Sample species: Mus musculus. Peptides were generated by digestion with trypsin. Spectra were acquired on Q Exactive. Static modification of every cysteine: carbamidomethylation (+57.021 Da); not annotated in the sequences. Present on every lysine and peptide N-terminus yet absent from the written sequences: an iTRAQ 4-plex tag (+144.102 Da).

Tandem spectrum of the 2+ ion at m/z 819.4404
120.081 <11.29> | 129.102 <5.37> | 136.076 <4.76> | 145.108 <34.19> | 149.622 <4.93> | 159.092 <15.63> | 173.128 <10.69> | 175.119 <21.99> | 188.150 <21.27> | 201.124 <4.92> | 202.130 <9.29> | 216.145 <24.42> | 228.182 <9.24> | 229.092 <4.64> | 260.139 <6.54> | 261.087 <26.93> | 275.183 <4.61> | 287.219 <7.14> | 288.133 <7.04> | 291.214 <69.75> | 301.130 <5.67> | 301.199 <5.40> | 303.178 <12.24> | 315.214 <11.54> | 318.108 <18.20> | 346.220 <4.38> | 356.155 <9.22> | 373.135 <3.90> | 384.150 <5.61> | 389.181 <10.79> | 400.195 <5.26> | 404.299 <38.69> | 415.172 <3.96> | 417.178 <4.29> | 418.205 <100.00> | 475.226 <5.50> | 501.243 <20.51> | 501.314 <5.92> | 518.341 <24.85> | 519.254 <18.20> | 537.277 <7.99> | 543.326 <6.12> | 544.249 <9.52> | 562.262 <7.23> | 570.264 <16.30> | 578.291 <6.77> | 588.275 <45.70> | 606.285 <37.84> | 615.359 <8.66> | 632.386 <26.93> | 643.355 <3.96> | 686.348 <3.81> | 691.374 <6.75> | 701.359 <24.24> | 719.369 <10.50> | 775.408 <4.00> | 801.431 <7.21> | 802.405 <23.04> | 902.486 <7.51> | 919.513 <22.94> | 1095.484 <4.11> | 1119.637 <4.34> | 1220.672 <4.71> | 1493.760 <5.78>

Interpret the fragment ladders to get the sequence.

Charge 2+ and m/z 819.4404 put the neutral mass of the precursor at 1636.866 Da.

y ions in order from the C-terminus, measured from water plus a proton (19.018):
y1 291.214: +272.196 = K(+144.10)
y2 404.299: +113.085 = L/I
y3 518.341: +114.042 = N
y4 632.386: +114.045 = N
y6 919.513: +287.127 = a gap that could be M + R, or T + W
y8 1119.637: +200.124 = a gap that could be L/I + S, or T + V
y9 1220.672: +101.035 = T
What is left from the last y ion to MH+: 417.20 = a gap that could be C(+57.02) + L/I, or S + W, after taking off the terminal +144.10

b fragments, read from the N-terminus, starting with one proton (1.007):
b1 216.145: +215.138 = A with the terminal +144.10
b2 303.178: +87.033 = S
b3 418.205: +115.027 = D
b4 519.254: +101.049 = T
b5 606.285: +87.031 = S
b6 719.369: +113.084 = L/I

The steps fix ASDTSL[287.127]NNLK, where a mass stands for residues that they leave open. L stands for leucine or isoleucine, which have the same mass.

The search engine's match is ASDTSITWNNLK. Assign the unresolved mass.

287.127 = TW (calculated 287.127)
Total: 1636.866 Da calculated, 1636.866 Da from the precursor.

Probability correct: 99%
Peak annotations:
145.108: tag ion
159.092: imm W
173.128: internal SI-CO
188.150: a1
201.124: internal SI
216.145: b1
229.092: internal NN
260.139: internal TW-CO
275.183: a2
288.133: internal TW
291.214: y1
301.130: internal WN
303.178: b2
400.195: b3-H2O
404.299: y2
415.172: internal WNN
418.205: b3
501.243: b4-H2O
501.314: y3-NH3
518.341: y3
519.254: b4
578.291: a5
588.275: b5-H2O
606.285: b5
615.359: y4-NH3
632.386: y4
691.374: a6
701.359: b6-H2O
719.369: b6
801.431: y5-NH3
802.405: b7-H2O
902.486: y6-NH3
919.513: y6
1119.637: y8
1220.672: y9